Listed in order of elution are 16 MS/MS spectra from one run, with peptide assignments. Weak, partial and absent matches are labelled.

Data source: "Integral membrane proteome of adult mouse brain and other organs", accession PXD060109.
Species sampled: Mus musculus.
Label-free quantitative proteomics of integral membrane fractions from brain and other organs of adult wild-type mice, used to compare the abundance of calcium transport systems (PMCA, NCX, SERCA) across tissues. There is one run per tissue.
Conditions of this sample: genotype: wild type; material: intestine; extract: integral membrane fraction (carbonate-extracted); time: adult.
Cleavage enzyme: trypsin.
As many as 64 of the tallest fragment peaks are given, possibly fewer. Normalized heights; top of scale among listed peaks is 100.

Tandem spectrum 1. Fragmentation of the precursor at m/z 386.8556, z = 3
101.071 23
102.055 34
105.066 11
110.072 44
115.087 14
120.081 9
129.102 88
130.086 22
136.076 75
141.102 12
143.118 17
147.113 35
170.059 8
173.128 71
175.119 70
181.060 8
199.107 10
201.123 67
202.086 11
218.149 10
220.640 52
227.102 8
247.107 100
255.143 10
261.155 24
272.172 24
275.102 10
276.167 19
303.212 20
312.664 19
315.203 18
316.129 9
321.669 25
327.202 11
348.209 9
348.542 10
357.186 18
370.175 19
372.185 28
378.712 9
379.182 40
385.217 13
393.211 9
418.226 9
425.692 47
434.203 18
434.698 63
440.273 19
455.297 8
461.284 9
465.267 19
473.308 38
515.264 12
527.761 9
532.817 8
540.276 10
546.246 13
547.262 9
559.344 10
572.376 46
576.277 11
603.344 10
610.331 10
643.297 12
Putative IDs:
1) KPAM[Oxidation]APC[Carbamidomethyl]NPR picked at isotope +1	very low
Identified fragments:
105.066 → b2-17^2
175.119 → y1
255.143 → y2-17
272.172 → y2
434.698 → b8-18^2
515.264 → b5
546.246 → y4
643.297 → y5

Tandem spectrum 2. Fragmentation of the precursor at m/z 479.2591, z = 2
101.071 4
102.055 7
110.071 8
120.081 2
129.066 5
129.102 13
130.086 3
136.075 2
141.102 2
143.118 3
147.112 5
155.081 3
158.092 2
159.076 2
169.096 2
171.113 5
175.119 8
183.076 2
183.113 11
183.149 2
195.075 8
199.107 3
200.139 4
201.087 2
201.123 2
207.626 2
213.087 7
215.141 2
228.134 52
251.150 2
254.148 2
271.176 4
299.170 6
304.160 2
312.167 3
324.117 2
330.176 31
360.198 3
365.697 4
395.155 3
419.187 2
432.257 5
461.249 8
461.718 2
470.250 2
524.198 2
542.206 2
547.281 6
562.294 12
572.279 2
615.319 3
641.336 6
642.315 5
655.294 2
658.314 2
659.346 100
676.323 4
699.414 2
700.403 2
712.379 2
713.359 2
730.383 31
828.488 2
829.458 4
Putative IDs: no confident match

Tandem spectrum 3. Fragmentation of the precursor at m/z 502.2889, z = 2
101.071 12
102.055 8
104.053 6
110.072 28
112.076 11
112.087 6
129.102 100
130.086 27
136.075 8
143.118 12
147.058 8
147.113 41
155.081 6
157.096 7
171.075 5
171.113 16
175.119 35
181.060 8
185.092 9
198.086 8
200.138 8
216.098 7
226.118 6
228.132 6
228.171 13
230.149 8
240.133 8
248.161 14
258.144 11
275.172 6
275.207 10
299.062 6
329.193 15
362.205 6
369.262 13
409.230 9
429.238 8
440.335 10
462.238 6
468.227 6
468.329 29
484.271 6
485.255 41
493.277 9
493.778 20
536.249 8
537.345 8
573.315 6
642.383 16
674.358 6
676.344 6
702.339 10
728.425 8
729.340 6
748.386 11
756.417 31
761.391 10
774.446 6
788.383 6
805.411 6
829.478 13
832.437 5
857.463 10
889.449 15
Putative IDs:
1) RVIVC[Propionamide]NTK	high
Monoisotopic mass: 1002.5644 Da; Bond coverage: 5 of 7
Identified fragments:
112.087 → R-17 immonium
129.102 → y1-18
130.086 → y1-17
147.113 → y1
230.149 → y2-18
248.161 → y2
362.205 → y3
369.262 → b3
429.238 → b7^2
440.335 → a4
468.329 → b4
493.277 → prec-18^2
493.778 → prec-17^2
536.249 → y4
642.383 → b5
728.425 → a6
756.417 → b6
857.463 → b7

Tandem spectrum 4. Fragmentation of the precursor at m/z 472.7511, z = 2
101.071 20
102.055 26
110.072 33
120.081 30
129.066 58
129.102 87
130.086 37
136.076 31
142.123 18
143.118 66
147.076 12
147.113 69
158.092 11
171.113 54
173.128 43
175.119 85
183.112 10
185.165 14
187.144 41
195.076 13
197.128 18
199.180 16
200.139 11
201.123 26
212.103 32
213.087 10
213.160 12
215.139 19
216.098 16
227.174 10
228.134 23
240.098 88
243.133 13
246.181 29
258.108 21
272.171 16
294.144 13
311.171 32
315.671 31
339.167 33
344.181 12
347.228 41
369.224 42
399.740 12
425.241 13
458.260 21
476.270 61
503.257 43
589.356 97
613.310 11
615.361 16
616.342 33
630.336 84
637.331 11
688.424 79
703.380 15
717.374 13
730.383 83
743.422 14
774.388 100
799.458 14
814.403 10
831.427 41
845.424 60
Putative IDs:
1) VAGSP[Oxidation]GWVR	moderate
2) VAGSPGW[Oxidation]VR	very low
Too few site-determining ions to place the modification firmly.
Identified fragments, assuming the first:
143.118 → a2
158.092 → y1-17
171.113 → b2
175.119 → y1
200.139 → a3
216.098 → internal AGS
228.134 → b3
240.098 → internal GSP[Oxidation]-18
258.108 → internal GSP[Oxidation]
315.671 → y5^2
613.310 → y5-17
630.336 → y5
774.388 → y7
845.424 → y8

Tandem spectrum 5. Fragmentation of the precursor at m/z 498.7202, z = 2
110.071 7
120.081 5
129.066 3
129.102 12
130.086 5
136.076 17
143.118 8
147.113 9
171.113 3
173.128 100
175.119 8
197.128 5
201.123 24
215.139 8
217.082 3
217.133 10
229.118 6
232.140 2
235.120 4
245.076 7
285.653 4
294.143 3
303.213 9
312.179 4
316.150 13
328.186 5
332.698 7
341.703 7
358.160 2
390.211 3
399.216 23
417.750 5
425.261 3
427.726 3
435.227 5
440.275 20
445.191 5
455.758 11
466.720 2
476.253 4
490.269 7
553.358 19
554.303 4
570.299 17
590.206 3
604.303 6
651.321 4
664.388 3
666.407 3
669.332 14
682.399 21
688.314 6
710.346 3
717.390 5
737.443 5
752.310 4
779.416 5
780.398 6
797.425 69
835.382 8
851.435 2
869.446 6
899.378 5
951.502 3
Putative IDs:
1) PFDDDLM[Oxidation]K	moderate
Identified fragments:
120.081 → F immonium
129.102 → y1-18
130.086 → y1-17
147.113 → y1
217.133 → a2
294.143 → y2
466.720 → prec-64^2
590.206 → b5
688.314 → y6-64
752.310 → y6
835.382 → y7-64
899.378 → y7

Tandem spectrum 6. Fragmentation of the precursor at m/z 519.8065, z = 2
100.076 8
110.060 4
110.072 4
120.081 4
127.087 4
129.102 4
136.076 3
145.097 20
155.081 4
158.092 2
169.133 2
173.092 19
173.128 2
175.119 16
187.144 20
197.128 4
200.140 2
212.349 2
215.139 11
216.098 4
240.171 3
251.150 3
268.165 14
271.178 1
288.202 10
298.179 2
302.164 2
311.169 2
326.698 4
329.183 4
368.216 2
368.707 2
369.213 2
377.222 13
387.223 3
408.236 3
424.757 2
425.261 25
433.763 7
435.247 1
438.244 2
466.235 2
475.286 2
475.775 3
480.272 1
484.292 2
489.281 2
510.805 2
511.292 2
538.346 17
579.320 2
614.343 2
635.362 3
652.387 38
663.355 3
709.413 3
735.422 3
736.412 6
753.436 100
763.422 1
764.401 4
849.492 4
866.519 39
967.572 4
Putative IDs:
1) ATITNIHLR	very high
Monoisotopic mass: 1037.5982 Da; Bond coverage: 8 of 8
Identified fragments:
110.072 → H immonium
145.097 → a2
155.081 → b2-18
158.092 → y1-17
173.092 → b2
175.119 → y1
187.144 → internal TI-28
197.128 → internal TI-18
215.139 → internal TI
216.098 → internal TN
251.150 → internal IH
268.165 → b3-18
271.178 → y2-17
288.202 → y2
311.169 → internal ITN-18
326.698 → y5^2
329.183 → internal ITN
368.216 → y6-18^2
368.707 → y6-17^2
369.213 → b4-18
377.222 → y6^2
387.223 → b4
408.236 → y3-17
424.757 → y7-18^2
425.261 → y3
433.763 → y7^2
475.286 → y8-18^2
475.775 → y8-17^2
484.292 → y8^2
510.805 → prec-18^2
511.292 → prec-17^2
538.346 → y4
635.362 → y5-17
652.387 → y5
735.422 → y6-18
736.412 → y6-17
753.436 → y6
849.492 → y7-17
866.519 → y7
967.572 → y8

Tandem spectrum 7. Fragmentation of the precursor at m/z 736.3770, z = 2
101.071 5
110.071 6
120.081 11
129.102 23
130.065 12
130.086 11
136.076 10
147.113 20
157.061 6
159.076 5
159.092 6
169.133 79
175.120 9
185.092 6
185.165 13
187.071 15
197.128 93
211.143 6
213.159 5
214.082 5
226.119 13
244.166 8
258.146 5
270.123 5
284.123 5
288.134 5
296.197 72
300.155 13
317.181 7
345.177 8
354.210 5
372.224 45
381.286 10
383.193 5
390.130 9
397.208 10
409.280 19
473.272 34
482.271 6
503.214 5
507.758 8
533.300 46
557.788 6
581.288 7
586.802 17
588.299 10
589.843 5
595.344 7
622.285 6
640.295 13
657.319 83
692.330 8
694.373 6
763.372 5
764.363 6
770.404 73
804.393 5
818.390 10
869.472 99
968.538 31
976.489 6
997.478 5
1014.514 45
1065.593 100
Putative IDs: unidentified

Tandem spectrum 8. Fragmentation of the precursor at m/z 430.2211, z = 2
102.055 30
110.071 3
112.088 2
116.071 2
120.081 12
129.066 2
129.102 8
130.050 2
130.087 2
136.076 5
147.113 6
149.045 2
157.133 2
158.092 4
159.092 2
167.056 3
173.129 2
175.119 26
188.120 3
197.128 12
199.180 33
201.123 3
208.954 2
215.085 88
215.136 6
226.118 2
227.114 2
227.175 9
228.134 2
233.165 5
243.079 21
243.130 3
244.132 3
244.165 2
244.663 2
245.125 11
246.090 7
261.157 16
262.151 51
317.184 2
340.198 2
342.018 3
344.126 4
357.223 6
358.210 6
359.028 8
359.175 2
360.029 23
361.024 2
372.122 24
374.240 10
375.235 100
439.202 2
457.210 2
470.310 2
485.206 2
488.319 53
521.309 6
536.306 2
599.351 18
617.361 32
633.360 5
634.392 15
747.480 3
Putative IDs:
1) C[Pyro-carbamidomethyl]VEILSR	moderate
Identified fragments:
102.055 → E immonium
112.088 → R-17 immonium
158.092 → y1-17
173.129 → internal LS-28
175.119 → y1
199.180 → internal IL-28
201.123 → internal LS
215.085 → a2
227.175 → internal IL
243.079 → b2
244.663 → y4^2
245.125 → y2-17
262.151 → y2
344.126 → a3
357.223 → y3-18
358.210 → y3-17
372.122 → b3
375.235 → y3
457.210 → a4
470.310 → y4-18
485.206 → b4
488.319 → y4
599.351 → y5-18
617.361 → y5

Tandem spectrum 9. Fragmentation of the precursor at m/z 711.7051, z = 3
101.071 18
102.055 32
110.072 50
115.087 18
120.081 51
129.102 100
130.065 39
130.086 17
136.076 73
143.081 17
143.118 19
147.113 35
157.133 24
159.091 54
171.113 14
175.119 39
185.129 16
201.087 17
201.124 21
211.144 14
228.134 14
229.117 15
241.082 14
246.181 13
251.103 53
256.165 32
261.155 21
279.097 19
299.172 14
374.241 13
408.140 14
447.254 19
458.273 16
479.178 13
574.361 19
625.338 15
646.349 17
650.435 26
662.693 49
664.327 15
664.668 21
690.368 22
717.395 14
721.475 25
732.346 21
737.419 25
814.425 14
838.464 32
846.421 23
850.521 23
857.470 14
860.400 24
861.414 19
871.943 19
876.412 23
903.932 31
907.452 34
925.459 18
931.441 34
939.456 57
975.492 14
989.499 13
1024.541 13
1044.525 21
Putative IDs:
1) DYEAVGIQVLLAQC[Carbamidomethyl]NPSVR picked at isotope +1	high
Monoisotopic mass: 2131.0732 Da; Bond coverage: 10 of 18
Identified fragments:
101.071 → Q immonium
102.055 → E immonium
136.076 → Y immonium
175.119 → y1
228.134 → internal AVG
251.103 → a2
279.097 → b2
299.172 → internal GIQ
408.140 → b3
458.273 → y4
479.178 → b4
732.346 → y6
860.400 → y7
876.412 → b8
931.441 → y8
1044.525 → y9

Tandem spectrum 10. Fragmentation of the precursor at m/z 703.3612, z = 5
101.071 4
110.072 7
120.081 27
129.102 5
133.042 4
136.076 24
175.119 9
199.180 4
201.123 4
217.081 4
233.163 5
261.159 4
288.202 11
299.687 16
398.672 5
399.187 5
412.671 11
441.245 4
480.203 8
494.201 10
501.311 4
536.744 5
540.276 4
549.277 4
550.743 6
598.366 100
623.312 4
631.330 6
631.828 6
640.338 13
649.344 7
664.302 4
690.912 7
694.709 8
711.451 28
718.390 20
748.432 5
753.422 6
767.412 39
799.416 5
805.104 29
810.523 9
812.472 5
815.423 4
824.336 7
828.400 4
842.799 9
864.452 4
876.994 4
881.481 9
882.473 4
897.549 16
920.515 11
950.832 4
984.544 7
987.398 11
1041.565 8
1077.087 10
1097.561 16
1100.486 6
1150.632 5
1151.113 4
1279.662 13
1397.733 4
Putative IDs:
1) PNDHTVC[Carbamidomethyl]YLLFANQSEKDILLRPELEELR	very high
Monoisotopic mass: 3511.7770 Da; Bond coverage: 16 of 28
Identified fragments:
101.071 → Q immonium
110.072 → H immonium
120.081 → F immonium
133.042 → C(cam) immonium
136.076 → Y immonium
175.119 → y1
201.123 → internal TV
217.081 → internal SE
233.163 → internal LF-28
261.159 → internal LF
288.202 → y2
412.671 → b7^2
494.201 → b8^2
550.743 → b9^2
664.302 → b6
690.912 → y11^2
694.709 → y17^3
718.390 → y18^3
748.432 → y12^2
767.412 → y19^3
805.104 → y20^3
812.472 → y13^2
824.336 → b7
842.799 → y21^3
876.994 → y14^2
920.515 → y15^2
984.544 → y16^2
987.398 → b8
1041.565 → y8
1077.087 → y18^2
1100.486 → b9

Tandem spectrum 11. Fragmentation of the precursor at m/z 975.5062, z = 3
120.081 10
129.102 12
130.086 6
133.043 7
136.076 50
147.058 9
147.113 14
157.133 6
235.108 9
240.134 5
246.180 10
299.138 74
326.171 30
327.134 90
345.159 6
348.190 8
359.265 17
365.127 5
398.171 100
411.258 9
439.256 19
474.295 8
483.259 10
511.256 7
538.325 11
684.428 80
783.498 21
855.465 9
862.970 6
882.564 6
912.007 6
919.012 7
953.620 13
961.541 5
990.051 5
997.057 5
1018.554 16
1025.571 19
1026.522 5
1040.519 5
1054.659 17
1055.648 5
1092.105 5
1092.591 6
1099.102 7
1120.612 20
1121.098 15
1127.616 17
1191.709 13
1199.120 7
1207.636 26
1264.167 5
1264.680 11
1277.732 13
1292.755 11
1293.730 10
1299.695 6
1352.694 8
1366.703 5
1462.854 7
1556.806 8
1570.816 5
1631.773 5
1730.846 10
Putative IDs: unidentified

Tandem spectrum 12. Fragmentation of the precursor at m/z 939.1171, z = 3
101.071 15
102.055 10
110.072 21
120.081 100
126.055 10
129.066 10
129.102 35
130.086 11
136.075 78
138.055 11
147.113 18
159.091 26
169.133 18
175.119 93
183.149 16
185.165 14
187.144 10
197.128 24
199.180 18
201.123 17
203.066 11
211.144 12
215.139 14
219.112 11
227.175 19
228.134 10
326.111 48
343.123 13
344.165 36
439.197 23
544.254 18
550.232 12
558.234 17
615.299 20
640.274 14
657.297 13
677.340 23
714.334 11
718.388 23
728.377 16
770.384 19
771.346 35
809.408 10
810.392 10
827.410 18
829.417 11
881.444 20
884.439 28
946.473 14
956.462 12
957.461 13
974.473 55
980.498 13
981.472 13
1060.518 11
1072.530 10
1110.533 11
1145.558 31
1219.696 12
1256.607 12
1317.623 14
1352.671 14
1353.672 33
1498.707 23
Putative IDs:
1) QYHEVIGFPVM[Oxidation]PPYWALGFQLC[Trioxidation]R	moderate
2) QYHEVIGFP[Oxidation]VMPPYWALGFQLC[Trioxidation]R	very low
Too few site-determining ions to place the modification firmly.
Identified fragments, assuming the first:
101.071 → a1
102.055 → E immonium
110.072 → H immonium
120.081 → F immonium
136.075 → Y immonium
159.091 → W immonium
169.133 → internal PV-28
175.119 → y1
197.128 → internal PV
326.111 → y2
344.165 → internal PVM[Oxidation]
439.197 → y3
544.254 → internal PPYW
550.232 → y4-17
558.234 → b4
640.274 → b5-17
657.297 → b5
714.334 → y5
728.377 → internal PPYWAL
770.384 → b6
771.346 → y6
809.408 → b7-18
810.392 → b7-17
827.410 → b7
884.439 → y7
946.473 → a8
956.462 → b8-18
957.461 → b8-17
974.473 → b8
1317.623 → b11
1498.707 → y12

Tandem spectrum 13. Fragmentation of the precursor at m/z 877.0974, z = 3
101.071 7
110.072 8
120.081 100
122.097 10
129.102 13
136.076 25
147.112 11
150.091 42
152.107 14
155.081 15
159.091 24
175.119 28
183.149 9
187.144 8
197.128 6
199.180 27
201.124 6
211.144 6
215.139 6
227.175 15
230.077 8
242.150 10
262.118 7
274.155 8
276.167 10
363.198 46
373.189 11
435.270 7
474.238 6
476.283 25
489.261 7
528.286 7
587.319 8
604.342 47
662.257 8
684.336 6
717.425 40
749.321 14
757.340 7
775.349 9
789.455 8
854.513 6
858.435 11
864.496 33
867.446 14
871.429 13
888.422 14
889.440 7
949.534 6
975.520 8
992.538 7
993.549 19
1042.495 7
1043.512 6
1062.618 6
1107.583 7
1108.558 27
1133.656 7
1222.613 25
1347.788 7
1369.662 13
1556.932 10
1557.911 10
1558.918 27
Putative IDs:
1) LIWDSC[Carbamidomethyl]LPGFAFNDQ[Deamidated]FIQISTR	low
2) LIWDSC[Carbamidomethyl]LPGFAFN[Deamidated]DQFIQISTR	low
Too few site-determining ions to place the modification firmly.
Identified fragments, assuming the first:
101.071 → Q immonium
120.081 → F immonium
155.081 → internal PG
159.091 → W immonium
175.119 → y1
183.149 → internal LP-28
199.180 → a2
201.124 → internal IS
211.144 → internal LP
227.175 → b2
230.077 → internal ND
242.150 → internal IQ
262.118 → internal FN
276.167 → y2
363.198 → y3
373.189 → internal PGFA
476.283 → y4
528.286 → b4
587.319 → y5-17
604.342 → y5
717.425 → y6
757.340 → b6-18
775.349 → b6
864.496 → y7
871.429 → y15^2
888.422 → b7
975.520 → y8-18
993.549 → y8
1042.495 → b9
1108.558 → y9
1222.613 → y10
1369.662 → y11

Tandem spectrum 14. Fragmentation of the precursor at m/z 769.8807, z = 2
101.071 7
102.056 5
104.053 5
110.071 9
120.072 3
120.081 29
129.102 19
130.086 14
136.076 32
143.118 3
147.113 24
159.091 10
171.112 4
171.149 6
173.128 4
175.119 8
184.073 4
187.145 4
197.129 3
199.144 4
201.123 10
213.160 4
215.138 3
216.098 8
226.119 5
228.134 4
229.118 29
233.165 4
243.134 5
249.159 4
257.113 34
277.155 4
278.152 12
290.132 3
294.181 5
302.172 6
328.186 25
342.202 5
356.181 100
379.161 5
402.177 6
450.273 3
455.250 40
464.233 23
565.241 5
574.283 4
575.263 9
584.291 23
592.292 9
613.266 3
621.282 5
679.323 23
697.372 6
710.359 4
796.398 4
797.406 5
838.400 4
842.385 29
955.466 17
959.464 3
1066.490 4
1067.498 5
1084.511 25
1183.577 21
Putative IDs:
1) [Formyl]-DLVVELYSQWMK	high
Monoisotopic mass: 1537.7487 Da; Bond coverage: 10 of 11
Identified fragments:
101.071 → Q immonium
102.056 → E immonium
104.053 → M immonium
129.102 → y1-18
130.086 → y1-17
136.076 → Y immonium
147.113 → y1
159.091 → W immonium
171.149 → internal VV-28
199.144 → internal VV
213.160 → internal LV
215.138 → internal EL-28
216.098 → internal SQ
229.118 → a2
243.134 → internal EL
249.159 → internal LY-28
257.113 → b2
277.155 → internal LY
278.152 → y2
328.186 → a3
342.202 → internal VEL
356.181 → b3
379.161 → internal YSQ
402.177 → internal SQW
455.250 → b4
464.233 → y3
565.241 → internal YSQW
574.283 → y4-18
575.263 → y4-17
584.291 → b5
592.292 → y4
679.323 → y5
697.372 → b6
842.385 → y6
955.466 → y7
1066.490 → y8-18
1067.498 → y8-17
1084.511 → y8
1183.577 → y9

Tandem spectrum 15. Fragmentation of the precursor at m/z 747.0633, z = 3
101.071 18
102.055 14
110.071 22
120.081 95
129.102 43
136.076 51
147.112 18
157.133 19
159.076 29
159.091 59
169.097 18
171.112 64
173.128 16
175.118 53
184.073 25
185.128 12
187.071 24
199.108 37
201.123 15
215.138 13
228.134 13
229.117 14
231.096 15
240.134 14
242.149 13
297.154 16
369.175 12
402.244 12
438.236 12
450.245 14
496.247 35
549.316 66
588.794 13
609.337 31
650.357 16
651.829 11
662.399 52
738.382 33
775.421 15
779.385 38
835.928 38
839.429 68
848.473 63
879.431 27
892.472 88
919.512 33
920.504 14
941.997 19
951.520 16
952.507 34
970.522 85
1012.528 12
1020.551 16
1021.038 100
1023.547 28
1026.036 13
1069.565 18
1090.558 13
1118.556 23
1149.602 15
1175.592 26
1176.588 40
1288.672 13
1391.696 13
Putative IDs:
1) TPTGVLLSALDETAWLFNLR, carrying a sodium ion in place of a proton (+21.982 Da) at an undetermined site	high
Identified fragments:
102.055 → E immonium
120.081 → F immonium
157.133 → internal AL-28
159.076 → internal TG
159.091 → W immonium
171.112 → a2
173.128 → internal LS-28
175.118 → y1
185.128 → internal AL
199.108 → b2
201.123 → internal LS
228.134 → internal NL
231.096 → internal ET
402.244 → y3
438.236 → b5-18
549.316 → y4
662.399 → y5
779.385 → y13^2
835.928 → y14^2
848.473 → y6
892.472 → y15^2
919.512 → y7
941.997 → y16^2
970.522 → y17^2
1012.528 → y18-17^2
1020.551 → y8
1021.038 → y18^2
1069.565 → y19^2
1090.558 → b11
1149.602 → y9
1391.696 → b14

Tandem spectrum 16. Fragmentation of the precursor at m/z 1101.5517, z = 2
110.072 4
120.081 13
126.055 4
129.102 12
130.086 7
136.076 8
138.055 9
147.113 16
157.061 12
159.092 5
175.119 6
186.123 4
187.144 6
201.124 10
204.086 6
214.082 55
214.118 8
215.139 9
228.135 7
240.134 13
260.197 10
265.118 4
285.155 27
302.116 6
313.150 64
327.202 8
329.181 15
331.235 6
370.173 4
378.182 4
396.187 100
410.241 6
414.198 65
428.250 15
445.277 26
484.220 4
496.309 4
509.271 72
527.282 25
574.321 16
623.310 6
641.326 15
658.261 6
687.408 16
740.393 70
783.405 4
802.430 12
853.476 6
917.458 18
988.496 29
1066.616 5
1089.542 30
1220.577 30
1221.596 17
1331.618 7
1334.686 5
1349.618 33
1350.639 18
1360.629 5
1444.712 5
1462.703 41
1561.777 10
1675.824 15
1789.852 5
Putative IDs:
1) [Formyl]-GAGVTLNVLEMTADDLENALK	high
Monoisotopic mass: 2201.0886 Da; Bond coverage: 19 of 20
Identified fragments:
129.102 → y1-18
130.086 → y1-17
147.113 → y1
157.061 → b2
186.123 → internal NV-28
187.144 → internal TL-28
201.124 → internal VT
214.082 → b3
214.118 → internal NV
215.139 → internal TL
228.135 → internal LN
260.197 → y2
285.155 → a4
313.150 → b4
327.202 → internal LNV
329.181 → internal TLN
331.235 → y3
396.187 → b5-18
414.198 → b5
428.250 → y4-17
445.277 → y4
509.271 → b6-18
527.282 → b6
574.321 → y5
623.310 → b7-18
641.326 → b7
687.408 → y6
740.393 → b8
802.430 → y7
853.476 → b9
917.458 → y8
988.496 → y9
1089.542 → y10
1220.577 → y11
1331.618 → y12-18
1349.618 → y12
1462.703 → y13
1561.777 → y14
1675.824 → y15